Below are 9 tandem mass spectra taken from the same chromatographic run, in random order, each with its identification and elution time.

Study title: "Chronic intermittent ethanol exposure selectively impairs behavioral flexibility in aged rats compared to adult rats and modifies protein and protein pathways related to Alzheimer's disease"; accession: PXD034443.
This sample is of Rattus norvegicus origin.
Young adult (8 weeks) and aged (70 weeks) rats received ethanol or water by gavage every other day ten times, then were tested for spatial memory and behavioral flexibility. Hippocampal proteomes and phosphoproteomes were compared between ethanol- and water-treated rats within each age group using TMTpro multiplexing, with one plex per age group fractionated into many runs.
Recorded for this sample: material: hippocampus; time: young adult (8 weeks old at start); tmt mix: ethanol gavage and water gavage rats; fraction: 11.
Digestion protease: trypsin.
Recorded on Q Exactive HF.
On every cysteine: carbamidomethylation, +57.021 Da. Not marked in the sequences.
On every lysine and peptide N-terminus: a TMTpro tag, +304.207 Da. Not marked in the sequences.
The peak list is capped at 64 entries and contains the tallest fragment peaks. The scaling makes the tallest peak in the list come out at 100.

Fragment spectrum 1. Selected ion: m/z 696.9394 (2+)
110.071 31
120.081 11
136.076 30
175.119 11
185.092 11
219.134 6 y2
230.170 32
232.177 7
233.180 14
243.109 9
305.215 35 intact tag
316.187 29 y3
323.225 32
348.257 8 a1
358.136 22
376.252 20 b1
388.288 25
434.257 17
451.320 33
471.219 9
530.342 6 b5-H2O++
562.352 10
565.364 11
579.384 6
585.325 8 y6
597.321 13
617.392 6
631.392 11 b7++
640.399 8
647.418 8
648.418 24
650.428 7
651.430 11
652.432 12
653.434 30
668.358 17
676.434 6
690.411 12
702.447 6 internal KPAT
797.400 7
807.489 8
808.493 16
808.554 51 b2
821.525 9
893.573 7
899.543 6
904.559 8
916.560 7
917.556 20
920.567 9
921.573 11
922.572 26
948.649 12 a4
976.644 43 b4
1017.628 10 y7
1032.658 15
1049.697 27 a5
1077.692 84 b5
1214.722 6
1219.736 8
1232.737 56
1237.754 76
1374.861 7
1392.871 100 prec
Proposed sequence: AKPATPSL (high, 95%)
Eluted at 54.5 min

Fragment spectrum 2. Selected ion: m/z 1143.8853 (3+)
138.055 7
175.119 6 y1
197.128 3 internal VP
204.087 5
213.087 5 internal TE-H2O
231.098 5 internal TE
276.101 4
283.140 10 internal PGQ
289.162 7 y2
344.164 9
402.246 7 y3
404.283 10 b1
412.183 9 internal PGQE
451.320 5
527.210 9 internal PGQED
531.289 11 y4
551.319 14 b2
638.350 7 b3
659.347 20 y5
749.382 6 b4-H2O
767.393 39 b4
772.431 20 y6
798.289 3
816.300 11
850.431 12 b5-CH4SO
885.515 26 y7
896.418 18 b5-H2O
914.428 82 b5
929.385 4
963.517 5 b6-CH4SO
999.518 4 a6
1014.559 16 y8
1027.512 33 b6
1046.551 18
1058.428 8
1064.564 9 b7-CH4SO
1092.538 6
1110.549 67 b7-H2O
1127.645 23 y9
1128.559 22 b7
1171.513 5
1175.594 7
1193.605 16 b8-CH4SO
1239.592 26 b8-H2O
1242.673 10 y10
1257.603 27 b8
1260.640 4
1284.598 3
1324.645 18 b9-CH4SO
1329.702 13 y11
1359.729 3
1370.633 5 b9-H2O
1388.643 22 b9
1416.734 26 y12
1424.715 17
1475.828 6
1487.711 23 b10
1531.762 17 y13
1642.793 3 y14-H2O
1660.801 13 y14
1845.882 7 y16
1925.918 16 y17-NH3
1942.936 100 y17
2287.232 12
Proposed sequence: VM(+15.99)SEM(+15.99)LTEMVPGQEDSSDLELLQELNR (very high, 99%)
Eluted at 95.6 min

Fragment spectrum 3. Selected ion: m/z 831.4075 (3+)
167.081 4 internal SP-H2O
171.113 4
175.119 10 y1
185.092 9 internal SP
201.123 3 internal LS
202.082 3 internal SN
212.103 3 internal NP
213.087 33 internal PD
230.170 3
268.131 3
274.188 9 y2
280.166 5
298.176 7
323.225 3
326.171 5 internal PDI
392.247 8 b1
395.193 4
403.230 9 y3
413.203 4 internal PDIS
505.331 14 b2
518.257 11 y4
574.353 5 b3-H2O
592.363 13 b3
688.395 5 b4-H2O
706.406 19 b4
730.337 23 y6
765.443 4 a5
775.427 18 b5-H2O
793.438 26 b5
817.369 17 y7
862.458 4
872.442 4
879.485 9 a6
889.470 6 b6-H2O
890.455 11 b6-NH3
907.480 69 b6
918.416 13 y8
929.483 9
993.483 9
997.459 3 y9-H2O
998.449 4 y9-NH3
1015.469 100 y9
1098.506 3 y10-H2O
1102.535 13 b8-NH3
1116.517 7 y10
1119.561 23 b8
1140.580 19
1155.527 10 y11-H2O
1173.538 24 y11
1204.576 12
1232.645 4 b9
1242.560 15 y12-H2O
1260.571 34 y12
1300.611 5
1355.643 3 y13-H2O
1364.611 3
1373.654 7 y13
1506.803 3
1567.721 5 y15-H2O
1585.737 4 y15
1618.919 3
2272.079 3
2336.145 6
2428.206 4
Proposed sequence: SLSNSNPDISGTPTSPDDEVR (very high, 99%)
Eluted at 55.1 min

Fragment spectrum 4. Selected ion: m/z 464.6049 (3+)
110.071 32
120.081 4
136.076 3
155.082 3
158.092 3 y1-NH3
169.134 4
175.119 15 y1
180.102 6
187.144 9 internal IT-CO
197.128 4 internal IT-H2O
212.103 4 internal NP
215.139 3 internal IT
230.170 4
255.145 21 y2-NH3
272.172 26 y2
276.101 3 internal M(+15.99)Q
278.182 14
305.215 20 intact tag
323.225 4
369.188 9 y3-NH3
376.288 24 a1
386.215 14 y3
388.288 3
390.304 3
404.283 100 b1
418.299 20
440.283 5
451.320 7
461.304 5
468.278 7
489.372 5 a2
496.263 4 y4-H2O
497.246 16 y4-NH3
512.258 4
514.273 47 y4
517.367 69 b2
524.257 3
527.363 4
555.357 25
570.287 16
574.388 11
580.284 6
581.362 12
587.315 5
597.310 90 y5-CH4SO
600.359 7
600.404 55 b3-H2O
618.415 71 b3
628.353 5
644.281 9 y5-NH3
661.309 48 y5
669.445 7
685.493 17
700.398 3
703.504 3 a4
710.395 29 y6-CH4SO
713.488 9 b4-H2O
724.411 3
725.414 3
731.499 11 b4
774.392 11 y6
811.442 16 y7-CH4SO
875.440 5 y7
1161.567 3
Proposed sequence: VITIM(+15.99)QNPR (very high, 99%)
Eluted at 51.5 min

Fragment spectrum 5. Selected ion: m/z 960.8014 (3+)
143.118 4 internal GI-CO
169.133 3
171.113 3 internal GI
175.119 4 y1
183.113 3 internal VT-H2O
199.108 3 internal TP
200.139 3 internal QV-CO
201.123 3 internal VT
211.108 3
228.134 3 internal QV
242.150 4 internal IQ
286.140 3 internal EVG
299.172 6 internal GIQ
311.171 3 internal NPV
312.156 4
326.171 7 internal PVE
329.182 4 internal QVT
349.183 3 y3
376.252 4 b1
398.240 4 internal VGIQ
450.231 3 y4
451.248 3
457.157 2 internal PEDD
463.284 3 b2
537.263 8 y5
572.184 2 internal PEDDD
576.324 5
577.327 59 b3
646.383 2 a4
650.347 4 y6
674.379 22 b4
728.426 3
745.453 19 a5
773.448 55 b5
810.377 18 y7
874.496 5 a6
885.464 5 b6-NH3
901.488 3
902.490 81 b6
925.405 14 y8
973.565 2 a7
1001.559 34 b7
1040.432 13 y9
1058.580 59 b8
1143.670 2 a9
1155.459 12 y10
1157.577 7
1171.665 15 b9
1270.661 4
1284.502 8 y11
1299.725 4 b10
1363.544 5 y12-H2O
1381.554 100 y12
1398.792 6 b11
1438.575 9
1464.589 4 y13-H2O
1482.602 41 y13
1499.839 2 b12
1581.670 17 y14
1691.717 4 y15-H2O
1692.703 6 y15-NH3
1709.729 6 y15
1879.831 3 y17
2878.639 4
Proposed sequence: ASNPVEVGIQVTPEDDDCLSTSSR (very high, 99%)
Eluted at 74.0 min

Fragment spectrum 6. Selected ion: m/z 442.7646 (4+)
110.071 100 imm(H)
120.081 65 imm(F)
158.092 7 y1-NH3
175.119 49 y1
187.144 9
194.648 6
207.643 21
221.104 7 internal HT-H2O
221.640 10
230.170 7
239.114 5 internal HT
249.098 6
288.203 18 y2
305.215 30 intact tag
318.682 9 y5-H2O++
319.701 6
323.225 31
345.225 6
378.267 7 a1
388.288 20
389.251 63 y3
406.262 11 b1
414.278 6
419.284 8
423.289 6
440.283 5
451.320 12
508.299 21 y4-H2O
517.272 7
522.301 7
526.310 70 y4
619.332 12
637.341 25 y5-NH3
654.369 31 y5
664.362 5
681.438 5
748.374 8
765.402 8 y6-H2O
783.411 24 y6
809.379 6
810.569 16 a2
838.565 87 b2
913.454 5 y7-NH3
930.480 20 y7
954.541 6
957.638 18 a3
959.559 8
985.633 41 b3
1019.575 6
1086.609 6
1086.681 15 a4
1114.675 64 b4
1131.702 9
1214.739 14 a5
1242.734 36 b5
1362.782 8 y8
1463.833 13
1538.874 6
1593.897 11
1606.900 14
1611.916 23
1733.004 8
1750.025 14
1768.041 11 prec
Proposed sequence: TKFEQHTIR (very high, 99%)
Eluted at 33.1 min

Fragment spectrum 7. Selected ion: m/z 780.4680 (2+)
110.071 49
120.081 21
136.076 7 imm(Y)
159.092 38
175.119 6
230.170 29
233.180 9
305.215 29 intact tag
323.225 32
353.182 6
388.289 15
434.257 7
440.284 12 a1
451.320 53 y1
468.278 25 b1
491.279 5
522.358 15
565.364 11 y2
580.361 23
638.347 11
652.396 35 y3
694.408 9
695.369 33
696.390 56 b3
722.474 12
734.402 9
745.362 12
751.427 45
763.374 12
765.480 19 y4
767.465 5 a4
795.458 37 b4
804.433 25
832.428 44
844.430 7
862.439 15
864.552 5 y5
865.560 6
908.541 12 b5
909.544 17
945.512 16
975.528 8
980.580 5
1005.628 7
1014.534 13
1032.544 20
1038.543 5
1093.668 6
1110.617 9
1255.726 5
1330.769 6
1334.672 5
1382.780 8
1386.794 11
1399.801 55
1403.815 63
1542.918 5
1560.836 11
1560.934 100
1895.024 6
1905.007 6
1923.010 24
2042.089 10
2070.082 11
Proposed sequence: YLDVISNK (very high, 99%)
Eluted at 73.4 min

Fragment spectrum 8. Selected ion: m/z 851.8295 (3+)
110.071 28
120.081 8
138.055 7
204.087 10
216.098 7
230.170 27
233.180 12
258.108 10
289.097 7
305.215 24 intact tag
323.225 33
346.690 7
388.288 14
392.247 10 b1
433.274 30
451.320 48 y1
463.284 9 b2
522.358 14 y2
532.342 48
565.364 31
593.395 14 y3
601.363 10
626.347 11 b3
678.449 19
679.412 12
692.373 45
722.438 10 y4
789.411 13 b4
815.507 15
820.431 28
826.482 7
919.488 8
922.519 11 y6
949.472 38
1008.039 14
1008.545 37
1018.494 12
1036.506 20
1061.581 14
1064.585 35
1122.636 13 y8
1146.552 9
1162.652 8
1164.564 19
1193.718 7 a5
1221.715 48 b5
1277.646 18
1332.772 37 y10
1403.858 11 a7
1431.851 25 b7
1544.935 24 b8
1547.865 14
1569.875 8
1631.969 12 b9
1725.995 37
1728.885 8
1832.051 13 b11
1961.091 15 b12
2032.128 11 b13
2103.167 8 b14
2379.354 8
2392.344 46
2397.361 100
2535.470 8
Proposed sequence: SAYYKPLLSAEEAAK (very high, 99%)
Eluted at 71.2 min

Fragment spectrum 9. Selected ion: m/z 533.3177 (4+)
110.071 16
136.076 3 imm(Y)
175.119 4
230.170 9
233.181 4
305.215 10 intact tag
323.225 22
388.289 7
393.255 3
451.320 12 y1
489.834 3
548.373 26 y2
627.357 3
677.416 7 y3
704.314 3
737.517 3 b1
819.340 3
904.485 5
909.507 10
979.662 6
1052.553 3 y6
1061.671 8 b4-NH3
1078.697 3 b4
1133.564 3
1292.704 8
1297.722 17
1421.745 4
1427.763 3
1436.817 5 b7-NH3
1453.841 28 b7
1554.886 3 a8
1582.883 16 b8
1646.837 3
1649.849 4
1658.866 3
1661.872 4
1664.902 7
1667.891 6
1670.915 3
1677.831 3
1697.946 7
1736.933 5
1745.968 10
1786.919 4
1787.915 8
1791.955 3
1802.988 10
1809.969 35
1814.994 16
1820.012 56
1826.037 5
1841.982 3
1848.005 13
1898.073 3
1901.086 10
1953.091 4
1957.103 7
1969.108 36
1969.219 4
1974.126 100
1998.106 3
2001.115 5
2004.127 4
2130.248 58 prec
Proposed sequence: KANRPYDEPK (very high, 99%)
Eluted at 31.4 min